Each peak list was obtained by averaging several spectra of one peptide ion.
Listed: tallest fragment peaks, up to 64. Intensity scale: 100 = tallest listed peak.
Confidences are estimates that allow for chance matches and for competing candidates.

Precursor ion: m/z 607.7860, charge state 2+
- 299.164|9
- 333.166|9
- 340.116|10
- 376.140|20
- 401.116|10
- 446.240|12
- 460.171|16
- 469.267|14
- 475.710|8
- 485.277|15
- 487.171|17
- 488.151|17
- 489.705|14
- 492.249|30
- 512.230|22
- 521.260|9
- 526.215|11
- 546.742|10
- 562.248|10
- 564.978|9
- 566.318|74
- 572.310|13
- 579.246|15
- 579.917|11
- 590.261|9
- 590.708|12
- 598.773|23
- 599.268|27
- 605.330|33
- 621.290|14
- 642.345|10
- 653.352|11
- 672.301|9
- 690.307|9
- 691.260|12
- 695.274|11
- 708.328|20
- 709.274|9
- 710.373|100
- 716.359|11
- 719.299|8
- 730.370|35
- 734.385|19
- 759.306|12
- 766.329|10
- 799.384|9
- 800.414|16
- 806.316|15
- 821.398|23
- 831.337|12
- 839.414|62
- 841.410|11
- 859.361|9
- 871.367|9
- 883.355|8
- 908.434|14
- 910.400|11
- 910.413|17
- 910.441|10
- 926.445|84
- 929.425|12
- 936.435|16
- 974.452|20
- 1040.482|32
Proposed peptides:
1. SSNSEGSPHLLS, 99%
Explained intensity: 48%
Order not fixed by the main ion series: H9-S12
Annotated peaks: y7 (710.373), y9 (926.445), y5 (566.318), y8 (839.414), y10 (1040.482), parent-NH3^2 (599.268), y8-H2O (821.398), parent-H2O^2 (598.773), y10-NH3^2 (512.230), b4 (376.140), b5-NH3 (488.151), b5-H2O (487.171), b10-H2O^2 (489.705), y9-H2O (908.434), y4 (469.267), y6 (653.352), b11-NH3^2 (546.742)

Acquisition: Sample origin: Zea mays. Acquired with CID fragmentation.